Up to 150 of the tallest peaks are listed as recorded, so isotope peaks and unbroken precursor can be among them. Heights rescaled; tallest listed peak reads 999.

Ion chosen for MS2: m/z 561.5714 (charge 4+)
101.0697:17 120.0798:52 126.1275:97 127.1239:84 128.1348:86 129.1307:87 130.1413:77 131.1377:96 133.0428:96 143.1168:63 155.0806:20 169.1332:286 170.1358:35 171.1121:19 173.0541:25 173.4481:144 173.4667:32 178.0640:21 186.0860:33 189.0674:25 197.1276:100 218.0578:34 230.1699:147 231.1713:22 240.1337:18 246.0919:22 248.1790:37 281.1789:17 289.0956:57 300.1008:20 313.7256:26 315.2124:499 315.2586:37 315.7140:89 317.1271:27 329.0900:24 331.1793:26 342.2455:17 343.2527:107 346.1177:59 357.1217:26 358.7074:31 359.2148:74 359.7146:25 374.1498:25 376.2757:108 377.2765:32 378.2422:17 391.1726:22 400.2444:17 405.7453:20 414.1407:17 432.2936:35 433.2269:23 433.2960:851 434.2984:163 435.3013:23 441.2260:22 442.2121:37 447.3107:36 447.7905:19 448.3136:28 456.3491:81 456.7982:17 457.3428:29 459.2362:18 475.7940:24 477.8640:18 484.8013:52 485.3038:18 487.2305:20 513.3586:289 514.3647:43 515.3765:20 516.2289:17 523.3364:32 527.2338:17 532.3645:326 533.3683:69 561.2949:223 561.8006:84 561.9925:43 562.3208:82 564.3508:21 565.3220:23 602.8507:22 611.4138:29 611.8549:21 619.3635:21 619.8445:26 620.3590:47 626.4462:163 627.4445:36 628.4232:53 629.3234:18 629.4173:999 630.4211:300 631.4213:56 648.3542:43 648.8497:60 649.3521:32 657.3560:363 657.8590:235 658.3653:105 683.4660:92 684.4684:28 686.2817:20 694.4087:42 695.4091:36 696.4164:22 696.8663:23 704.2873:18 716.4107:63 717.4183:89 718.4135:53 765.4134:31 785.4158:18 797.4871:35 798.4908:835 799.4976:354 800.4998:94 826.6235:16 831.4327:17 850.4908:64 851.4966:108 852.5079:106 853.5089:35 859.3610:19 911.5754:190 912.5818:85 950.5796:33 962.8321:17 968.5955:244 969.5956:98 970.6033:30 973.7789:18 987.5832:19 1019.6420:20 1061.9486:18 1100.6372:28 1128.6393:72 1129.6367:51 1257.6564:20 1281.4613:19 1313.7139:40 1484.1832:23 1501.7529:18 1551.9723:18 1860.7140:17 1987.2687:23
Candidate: [TMT6plex]-ILGLGDLGC[Carbamidomethyl]QGMGIPVGK[TMT6plex] (prob. 99%)
PTMs: a TMT 6/10/11-plex tag on the N-terminus, carbamidomethylation on C9 and a TMT 6/10/11-plex tag on K18
Molecular formula: C93[13C]8H173N23[15N]2O27S2
Monoisotopic mass: 2242.2583 Da
Precursor error: -0.8 ppm
Bond coverage: 13 of 17
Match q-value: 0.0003
Observed mass: 2242.256 Da
Peak annotations:
- 101.07: imm. Q
- 126.13: tag reporter
- 127.12: tag reporter
- 128.13: tag reporter
- 129.13: tag reporter
- 130.14: tag reporter
- 131.14: tag reporter
- 133.04: imm. C(cam)
- 143.12: internal-LG-CO
- 169.13: internal-PV-CO
- 170.14: internal-PV-CO 13C
- 171.11: internal-LG
- 173.05: internal-GD
- 186.09: internal-QG
- 189.07: internal-GM
- 197.13: internal-PV
- 218.06: internal-GC[Carbamidomethyl]
- 230.17: cleaved tag
- 231.17: cleaved tag 13C
- 246.09: internal-GMG
- 289.10: internal-C[Carbamidomethyl]Q
- 315.21: y4++
- 315.26: a1
- 315.71: y4++ 13C
- 317.13: internal-QGM
- 343.25: b1
- 346.12: internal-GC[Carbamidomethyl]Q
- 374.15: internal-QGMG
- 376.28: y1
- 377.28: y1 13C
- 433.30: y2
- 434.30: y2 13C
- 435.30: y2 13C2
- 513.36: b3
- 514.36: b3 13C
- 532.36: y3
- 533.37: y3 13C
- 626.45: b4
- 627.44: b4 13C
- 629.42: y4
- 630.42: y4 13C
- 631.42: y4 13C2
- 683.47: b5
- 684.47: b5 13C
- 798.49: b6
- 799.50: b6 13C
- 800.50: b6 13C2
- 911.58: b7
- 912.58: b7 13C
- 950.58: b8-H2O
- 968.60: b8
- 969.60: b8 13C
- 970.60: b8 13C2
- 987.58: y8
- 1313.71: b11

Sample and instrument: Sample organism: Arabidopsis thaliana. Quantitative proteomics of Arabidopsis thaliana seedlings comparing the gr1 mutant with wild type. Samples were TMT 6-plex labelled, pooled and fractionated by high pH reverse-phase HPLC, so each run is one fraction of the mixed sample. Sample conditions: material: seedling. The sample was digested using trypsin. These are HCD spectra acquired on Q Exactive.